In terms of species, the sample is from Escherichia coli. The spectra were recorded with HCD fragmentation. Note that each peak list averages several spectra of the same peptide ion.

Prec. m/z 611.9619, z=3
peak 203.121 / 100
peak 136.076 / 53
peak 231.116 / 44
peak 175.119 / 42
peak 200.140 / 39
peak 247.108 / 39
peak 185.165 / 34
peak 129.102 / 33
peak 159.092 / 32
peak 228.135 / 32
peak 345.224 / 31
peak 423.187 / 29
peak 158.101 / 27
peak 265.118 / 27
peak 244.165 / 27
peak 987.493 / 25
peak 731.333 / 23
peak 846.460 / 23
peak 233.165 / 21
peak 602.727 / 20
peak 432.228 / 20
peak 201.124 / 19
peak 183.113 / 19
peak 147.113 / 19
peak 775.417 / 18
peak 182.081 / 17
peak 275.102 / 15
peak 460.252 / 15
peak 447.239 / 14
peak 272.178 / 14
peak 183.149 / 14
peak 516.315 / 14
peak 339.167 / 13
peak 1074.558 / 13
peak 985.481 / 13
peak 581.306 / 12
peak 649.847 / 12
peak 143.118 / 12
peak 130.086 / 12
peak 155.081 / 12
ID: N[Deamidated]LLDTAVLEGTDEESAR
Posterior probability: 60%
Next best: SMLENVMLTDSVETHK, 10%; something else, 30%
Another sequence also explains some of the peaks.
Fragment annotation (first sequence):
peak 203.121 / 100 unassigned
peak 136.076 / 53 unassigned
peak 231.116 / 44 unassigned
peak 175.119 / 42 y1
peak 200.140 / 39 unassigned
peak 247.108 / 39 unassigned
peak 185.165 / 34 unassigned
peak 129.102 / 33 unassigned
peak 159.092 / 32 unassigned
peak 228.135 / 32 unassigned
peak 345.224 / 31 unassigned
peak 423.187 / 29 unassigned
peak 158.101 / 27 unassigned
peak 265.118 / 27 unassigned
peak 244.165 / 27 unassigned
peak 987.493 / 25 unassigned
peak 731.333 / 23 unassigned
peak 846.460 / 23 unassigned
peak 233.165 / 21 unassigned
peak 602.727 / 20 unassigned
peak 432.228 / 20 unassigned
peak 201.124 / 19 a2
peak 183.113 / 19 unassigned
peak 147.113 / 19 unassigned
peak 775.417 / 18 unassigned
peak 182.081 / 17 unassigned
peak 275.102 / 15 unassigned
peak 460.252 / 15 unassigned
peak 447.239 / 14 unassigned
peak 272.178 / 14 unassigned
peak 183.149 / 14 unassigned
peak 516.315 / 14 unassigned
peak 339.167 / 13 unassigned
peak 1074.558 / 13 unassigned
peak 985.481 / 13 unassigned
peak 581.306 / 12 unassigned
peak 649.847 / 12 unassigned
peak 143.118 / 12 unassigned
peak 130.086 / 12 unassigned
peak 155.081 / 12 unassigned